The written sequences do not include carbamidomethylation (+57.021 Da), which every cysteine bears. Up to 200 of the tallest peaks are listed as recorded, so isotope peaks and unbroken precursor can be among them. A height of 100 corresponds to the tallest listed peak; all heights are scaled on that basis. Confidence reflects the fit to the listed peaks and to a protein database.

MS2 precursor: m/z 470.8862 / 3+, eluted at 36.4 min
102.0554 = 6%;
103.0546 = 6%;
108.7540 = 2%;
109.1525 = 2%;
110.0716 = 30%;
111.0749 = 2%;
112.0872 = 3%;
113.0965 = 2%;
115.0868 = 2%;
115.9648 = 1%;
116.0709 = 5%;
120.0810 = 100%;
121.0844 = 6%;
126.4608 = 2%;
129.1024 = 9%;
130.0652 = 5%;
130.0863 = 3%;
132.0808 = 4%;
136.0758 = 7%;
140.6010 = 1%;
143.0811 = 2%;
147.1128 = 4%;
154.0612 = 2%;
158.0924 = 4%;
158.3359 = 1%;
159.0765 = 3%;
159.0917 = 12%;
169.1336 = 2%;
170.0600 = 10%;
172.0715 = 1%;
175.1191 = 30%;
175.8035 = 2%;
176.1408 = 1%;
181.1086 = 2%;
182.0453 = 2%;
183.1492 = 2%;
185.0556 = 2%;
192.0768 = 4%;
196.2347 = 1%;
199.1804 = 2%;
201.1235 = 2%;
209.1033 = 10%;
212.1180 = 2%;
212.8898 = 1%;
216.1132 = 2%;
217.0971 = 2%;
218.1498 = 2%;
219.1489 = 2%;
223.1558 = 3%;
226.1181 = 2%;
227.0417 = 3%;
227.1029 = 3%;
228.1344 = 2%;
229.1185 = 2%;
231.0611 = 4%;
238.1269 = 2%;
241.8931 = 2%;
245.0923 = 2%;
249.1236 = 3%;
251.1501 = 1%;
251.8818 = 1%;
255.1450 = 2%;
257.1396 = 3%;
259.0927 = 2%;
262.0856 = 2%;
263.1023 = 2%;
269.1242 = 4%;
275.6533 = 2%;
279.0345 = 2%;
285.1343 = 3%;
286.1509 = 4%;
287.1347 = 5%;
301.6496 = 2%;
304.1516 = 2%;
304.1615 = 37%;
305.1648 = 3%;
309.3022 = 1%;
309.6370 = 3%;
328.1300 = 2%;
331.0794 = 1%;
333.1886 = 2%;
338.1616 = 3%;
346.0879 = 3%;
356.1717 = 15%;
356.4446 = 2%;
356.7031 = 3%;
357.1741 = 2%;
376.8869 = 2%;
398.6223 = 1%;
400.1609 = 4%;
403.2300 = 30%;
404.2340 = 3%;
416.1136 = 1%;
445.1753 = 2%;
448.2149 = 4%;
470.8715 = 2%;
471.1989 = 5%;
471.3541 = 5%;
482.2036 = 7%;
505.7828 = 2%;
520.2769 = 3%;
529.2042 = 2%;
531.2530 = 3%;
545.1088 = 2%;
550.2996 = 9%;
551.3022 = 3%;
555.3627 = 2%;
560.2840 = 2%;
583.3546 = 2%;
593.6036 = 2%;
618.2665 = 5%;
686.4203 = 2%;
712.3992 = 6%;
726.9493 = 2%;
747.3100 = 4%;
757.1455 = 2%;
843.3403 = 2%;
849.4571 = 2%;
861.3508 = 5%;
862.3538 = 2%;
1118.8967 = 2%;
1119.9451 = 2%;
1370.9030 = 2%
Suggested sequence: FAHFDENFVER
Estimated confidence: 0.99
Bond coverage: 7 of 10
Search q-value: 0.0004
Species: Escherichia coli
Residues the ladder does not order: F1-H3, F4-D5
Labelled peaks: 102.0554 is Imm-E; 110.0716 is Imm-H; 111.0749 is Imm-H isotope; 112.0872 is Imm-R-NH3; 120.0810 is Imm-F; 121.0844 is Imm-F isotope; 158.0924 is y1-NH3+; 175.1191 is y1+; 181.1086 is int. AH-CO; 201.1235 is int. VE-CO; 209.1033 is int. AH; 229.1185 is int. VE; 257.1396 is int. HF-CO; 263.1023 is int. FD; 275.6533 is y4++; 285.1343 is int. HF; 286.1509 is y2-H2O+; 287.1347 is y2-NH3+; 304.1615 is y2+; 305.1648 is y2+ isotope; 309.6370 is b5++; 338.1616 is b3-H2O+; 356.1717 is b3+; 357.1741 is b3+ isotope; 400.1609 is int. HFD; 403.2300 is y3+; 404.2340 is y3+ isotope; 471.1989 is int. AHFD; 529.2042 is int. HFDE; 550.2996 is y4+; 551.3022 is y4+ isotope; 618.2665 is b5+; 747.3100 is b6+; 843.3403 is b7-H2O+; 861.3508 is b7+; 862.3538 is b7+ isotope

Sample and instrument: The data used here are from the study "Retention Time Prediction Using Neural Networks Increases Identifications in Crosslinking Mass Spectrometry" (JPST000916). This sample is of Escherichia coli origin. Proteolysis was carried out with trypsin. Tandem mass spectra were obtained on Q Exactive.